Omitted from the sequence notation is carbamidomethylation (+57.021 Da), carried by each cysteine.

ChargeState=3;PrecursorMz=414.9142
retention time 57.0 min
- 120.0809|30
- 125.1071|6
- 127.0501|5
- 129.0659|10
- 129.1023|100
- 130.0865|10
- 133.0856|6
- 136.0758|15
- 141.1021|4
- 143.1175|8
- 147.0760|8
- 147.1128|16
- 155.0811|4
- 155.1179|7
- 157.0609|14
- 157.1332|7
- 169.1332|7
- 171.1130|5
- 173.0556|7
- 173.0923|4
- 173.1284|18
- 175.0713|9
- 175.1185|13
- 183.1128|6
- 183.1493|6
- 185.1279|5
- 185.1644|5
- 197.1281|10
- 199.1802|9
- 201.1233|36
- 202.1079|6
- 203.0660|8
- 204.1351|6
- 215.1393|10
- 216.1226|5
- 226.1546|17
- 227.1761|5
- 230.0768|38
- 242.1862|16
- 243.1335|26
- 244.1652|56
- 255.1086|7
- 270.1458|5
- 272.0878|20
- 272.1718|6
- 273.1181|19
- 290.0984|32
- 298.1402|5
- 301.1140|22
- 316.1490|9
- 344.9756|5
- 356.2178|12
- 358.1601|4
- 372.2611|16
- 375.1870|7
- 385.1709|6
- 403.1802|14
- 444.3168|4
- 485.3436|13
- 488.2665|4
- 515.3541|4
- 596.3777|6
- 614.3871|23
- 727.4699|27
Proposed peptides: {"LSSDILEIKPK": 0.99}
Formula: C56H99N13O18
Precursor error: -1.9 ppm
Intensity explained: 53%
Precursor neutral mass: 1241.721 Da
Residues whose order the peaks leave open: L1-S2, S3-D4
Ion assignments:
| m/z | ion |
|---|---|
| 129.1023 | y1-H2O |
| 130.0865 | y1-NH3 |
| 147.1128 | y1 |
| 173.1284 | a2 |
| 183.1128 | b2-H2O |
| 201.1233 | b2 |
| 226.1546 | y2-H2O |
| 244.1652 | y2 |
| 270.1458 | b3-H2O |
| 272.0878 | int. SSD-H2O |
| 290.0984 | int. SSD |
| 298.1402 | int. SDI-H2O |
| 316.1490 | int. SDI |
| 356.2178 | int. ILE |
| 372.2611 | y3 |
| 375.1870 | a4 |
| 385.1709 | b4-H2O |
| 403.1802 | b4 |
| 485.3436 | y4 |
| 596.3777 | y5-H2O |
| 614.3871 | y5 |
| 727.4699 | y6 |

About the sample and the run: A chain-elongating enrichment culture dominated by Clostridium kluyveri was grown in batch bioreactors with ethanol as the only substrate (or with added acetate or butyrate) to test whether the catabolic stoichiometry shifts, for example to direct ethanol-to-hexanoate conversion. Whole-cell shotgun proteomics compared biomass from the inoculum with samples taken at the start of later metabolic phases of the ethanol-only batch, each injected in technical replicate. Conditions of this sample: organism: Clostridium kluyveri-dominated enrichment culture; material: cell pellet; medium: mineral medium. Digestion: trypsin. MS2 spectra: HCD, acquired on Q Exactive.